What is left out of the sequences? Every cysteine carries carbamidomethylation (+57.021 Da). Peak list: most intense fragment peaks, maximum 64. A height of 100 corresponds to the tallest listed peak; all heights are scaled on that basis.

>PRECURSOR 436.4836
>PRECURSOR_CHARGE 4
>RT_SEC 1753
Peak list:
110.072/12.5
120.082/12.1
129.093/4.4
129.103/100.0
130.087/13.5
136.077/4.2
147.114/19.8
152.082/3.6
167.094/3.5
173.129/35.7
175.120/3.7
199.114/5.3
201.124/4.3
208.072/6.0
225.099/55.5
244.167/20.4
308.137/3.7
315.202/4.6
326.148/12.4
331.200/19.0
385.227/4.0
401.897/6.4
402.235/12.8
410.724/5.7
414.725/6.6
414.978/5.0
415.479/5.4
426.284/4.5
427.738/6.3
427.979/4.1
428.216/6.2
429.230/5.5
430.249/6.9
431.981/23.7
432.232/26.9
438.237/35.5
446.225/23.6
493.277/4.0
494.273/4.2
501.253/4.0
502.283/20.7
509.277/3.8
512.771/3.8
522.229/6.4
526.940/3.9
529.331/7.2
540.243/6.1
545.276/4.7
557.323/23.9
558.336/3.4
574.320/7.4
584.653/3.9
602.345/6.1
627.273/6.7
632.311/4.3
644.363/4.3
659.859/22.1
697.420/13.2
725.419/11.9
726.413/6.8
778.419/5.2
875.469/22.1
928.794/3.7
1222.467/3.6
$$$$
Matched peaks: 147.11 is y1 +K; 244.17 is y2 +P; 331.20 is y3 +S; 446.23 is y4 +D; 574.32 is y5 +K; 778.42 is y7 +GF; 875.47 is y8 +P; 438.24 is y8++; 502.28 is y9++ +K; 602.35 is y11++ +SL; 401.90 is y11+++; 659.86 is y12++ +D; 414.73 is y15++++ +HTV; 225.10 is b2 +SH; 326.15 is b3 +T; 540.24 is b5 +VD; 627.27 is b6 +S; 129.10 is y1-H2O; 130.09 is y1-NH3; 428.22 is y4-H2O; 429.23 is y8-H2O++; 493.28 is y9-H2O++; 308.14 is b3-H2O; 522.23 is b5-H2O; 431.98 is p-H2O++++; 432.23 is p-NH3++++; 173.13 is int TV-CO; 201.12 is int TV; 430.25 is int KPGF; 545.28 is int PGFKD; 632.31 is int PGFKDS; 110.07 is immonium H; 120.08 is immonium F; 414.98 is y15++++ iso1
Matches:
1. SHTVDSLKPGFKDSPK, probability 99%
Mods: none | Error: +3.1 ppm | From protein: Serpin B11 (SERPINB11, Q96P15) | Position in protein: 61-76 | Neutral mass: 1741.905 Da | Residues whose order the peaks leave open: G10-F11

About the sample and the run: The sample was sourced from Homo sapiens. Fragmentation = HCD.